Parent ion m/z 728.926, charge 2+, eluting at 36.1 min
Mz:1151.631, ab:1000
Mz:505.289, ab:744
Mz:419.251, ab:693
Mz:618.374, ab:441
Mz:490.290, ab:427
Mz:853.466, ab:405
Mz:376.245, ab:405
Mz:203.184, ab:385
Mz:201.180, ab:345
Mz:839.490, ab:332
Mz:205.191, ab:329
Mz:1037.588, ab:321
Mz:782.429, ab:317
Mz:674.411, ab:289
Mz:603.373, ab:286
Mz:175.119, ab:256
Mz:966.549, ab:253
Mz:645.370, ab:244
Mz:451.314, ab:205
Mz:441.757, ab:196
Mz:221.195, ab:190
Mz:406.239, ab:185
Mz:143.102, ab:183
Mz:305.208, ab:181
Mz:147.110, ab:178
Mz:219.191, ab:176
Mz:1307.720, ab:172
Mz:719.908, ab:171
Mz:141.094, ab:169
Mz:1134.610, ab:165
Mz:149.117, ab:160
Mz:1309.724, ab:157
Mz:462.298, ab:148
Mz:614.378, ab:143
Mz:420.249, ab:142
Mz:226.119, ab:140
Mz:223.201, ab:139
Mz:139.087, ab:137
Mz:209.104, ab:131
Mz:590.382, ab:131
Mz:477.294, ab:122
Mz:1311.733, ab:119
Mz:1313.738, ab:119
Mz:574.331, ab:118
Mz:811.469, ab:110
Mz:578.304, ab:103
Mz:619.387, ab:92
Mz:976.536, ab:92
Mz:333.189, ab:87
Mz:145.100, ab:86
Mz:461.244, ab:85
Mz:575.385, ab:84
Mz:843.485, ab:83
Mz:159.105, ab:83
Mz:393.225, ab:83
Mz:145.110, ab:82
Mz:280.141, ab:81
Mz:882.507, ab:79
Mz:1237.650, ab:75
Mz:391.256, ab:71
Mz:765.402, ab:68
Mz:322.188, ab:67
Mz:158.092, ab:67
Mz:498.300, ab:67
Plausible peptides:
1) (itraq8)-NALAHALQSAR at M+1, probable, 90%
2) (itraq8)-AELPQYK(itraq8), unlikely, 5%
PTMs: an iTRAQ 8-plex tag on the N-terminus
Molecular formula: C55[13C]7H106N21[15N]O18
Residues the ladder does not order: S9-A10
Assignments under the best match: y1-NH3 = 158.092, y1 = 175.119, internal-AHA = 280.141, internal-LAH = 322.188, y3 = 333.189, a1 = 391.256, internal-ALAH = 393.225, b5^2+ = 406.239, b1 = 419.251, b6^2+ = 441.757, y4 = 461.244, a2 = 462.298, b2 = 490.290, b7^2+ = 498.300, y5 = 574.331, a3 = 575.385, b3 = 603.373, y6 = 645.370, b4 = 674.411, precursor-NH3^2+ = 719.908, y7-NH3 = 765.402, y7 = 782.429, b5 = 811.469, y8 = 853.466, b6 = 882.507, y9 = 966.549, y10 = 1037.588

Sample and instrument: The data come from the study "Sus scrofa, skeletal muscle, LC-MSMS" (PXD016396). Sample from Sus scrofa domesticus. The sample: run type: fraction series; strain: Duroc x Landrace x Large White crossbred; material: longissimus dorsi skeletal muscle; multiplexed diets: control (1.31% lysine), lysine deficiency (0.83% lysine), lysine rescue, pooled reference; fraction: 12. Proteins were cut into peptides with trypsin. Mass spectrometer Orbitrap Fusion, fragmentation HCD.